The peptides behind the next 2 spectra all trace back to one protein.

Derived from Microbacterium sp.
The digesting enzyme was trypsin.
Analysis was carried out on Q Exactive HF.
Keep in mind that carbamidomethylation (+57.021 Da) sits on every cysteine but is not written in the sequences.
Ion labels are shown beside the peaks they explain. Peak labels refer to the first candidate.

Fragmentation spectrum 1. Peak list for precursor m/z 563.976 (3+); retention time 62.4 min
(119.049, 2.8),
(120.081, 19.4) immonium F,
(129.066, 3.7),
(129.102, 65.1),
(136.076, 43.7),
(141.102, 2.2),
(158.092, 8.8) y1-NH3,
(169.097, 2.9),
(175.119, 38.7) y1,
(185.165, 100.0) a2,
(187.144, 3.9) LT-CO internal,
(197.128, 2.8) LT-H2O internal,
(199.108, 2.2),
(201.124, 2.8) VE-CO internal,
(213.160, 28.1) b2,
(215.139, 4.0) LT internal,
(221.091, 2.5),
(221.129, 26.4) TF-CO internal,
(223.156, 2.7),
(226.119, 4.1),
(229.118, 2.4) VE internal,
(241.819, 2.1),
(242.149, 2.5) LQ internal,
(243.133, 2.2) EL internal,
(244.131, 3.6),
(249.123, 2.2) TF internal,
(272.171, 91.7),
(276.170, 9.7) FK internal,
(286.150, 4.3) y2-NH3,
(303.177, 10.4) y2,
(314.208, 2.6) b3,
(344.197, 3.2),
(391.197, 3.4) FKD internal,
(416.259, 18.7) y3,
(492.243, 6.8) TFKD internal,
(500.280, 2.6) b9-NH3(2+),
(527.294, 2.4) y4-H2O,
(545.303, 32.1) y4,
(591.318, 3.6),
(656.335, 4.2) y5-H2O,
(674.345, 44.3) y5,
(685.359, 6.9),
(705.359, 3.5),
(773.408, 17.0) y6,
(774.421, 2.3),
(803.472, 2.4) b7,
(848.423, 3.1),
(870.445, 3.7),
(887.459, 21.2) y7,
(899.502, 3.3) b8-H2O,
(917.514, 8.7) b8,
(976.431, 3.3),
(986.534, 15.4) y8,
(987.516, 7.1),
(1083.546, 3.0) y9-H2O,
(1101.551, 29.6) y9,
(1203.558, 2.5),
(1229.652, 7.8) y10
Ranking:
1. VLTFKDVNVEELQR	0.99

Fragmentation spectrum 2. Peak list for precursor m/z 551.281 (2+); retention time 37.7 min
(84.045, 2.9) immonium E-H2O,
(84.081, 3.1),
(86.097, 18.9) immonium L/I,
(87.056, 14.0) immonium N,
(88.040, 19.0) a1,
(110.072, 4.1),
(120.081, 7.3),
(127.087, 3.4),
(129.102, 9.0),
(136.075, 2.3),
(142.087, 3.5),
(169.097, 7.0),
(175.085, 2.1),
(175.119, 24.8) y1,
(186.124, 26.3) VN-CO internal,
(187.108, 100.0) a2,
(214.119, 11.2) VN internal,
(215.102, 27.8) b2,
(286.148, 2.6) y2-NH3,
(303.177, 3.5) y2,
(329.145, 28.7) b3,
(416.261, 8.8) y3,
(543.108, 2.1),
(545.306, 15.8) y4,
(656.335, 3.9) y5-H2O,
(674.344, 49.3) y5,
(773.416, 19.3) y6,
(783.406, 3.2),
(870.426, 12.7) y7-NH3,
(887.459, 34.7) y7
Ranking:
1. DVNVEELQR	0.99

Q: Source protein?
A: DUF2469 domain-containing protein (NMQ05_09630, A0ACD4B1N6, Microbacterium maritypicum).

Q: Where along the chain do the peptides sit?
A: VLTFKDVNVEELQR (81-94), DVNVEELQR (86-94).

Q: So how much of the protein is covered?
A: 14 of 108 residues covered (13%).